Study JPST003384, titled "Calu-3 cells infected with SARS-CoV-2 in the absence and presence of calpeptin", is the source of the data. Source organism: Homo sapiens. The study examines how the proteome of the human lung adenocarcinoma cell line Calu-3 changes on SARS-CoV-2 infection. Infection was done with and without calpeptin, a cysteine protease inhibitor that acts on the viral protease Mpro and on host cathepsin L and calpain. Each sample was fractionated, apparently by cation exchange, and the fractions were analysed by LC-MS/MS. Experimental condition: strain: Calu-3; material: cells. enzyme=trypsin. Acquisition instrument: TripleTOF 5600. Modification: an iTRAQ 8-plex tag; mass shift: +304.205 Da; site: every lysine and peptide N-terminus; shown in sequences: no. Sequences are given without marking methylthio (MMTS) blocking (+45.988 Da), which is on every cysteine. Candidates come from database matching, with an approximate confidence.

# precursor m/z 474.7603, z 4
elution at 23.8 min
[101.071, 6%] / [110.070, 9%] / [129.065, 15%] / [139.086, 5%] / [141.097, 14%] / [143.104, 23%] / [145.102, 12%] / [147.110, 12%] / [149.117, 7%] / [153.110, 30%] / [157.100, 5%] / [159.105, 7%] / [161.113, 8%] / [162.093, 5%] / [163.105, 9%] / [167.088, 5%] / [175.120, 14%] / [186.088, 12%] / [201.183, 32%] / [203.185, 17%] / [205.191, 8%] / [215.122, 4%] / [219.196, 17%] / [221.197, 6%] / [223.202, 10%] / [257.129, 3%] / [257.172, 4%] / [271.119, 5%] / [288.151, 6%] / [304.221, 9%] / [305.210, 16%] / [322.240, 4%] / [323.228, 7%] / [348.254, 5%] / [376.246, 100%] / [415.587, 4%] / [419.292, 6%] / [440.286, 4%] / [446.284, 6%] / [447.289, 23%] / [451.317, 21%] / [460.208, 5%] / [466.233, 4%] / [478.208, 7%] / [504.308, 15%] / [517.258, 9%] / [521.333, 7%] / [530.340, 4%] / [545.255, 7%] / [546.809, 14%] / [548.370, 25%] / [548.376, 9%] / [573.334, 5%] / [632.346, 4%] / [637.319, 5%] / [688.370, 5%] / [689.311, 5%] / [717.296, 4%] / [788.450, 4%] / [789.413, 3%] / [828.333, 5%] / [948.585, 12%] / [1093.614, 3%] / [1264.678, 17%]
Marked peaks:
- 101.071: immonium Q
- 305.210: cleaved tag
- 348.254: a1
- 376.246: b1
- 419.292: a2
- 447.289: b2
- 451.317: y1
- 504.308: b3
- 546.809: y6 2+
- 548.370: y2
- 788.450: y4-NH3
Best candidate: AAGQGDMRQEPK (confidence 0.99)
Mods: only the fixed ones; Molecular formula: C65[13C]14H134N24[15N]2O25S; Monoisotopic mass: 1895.0145 Da; Mass error: -1.2 ppm; Explained intensity: 34%; Protein match: High mobility group nucleosome-binding domain-containing protein 5 (HMGN5, P82970); Taxon: Homo sapiens; Order not shown by the fragments: Q4-D6, M7-E10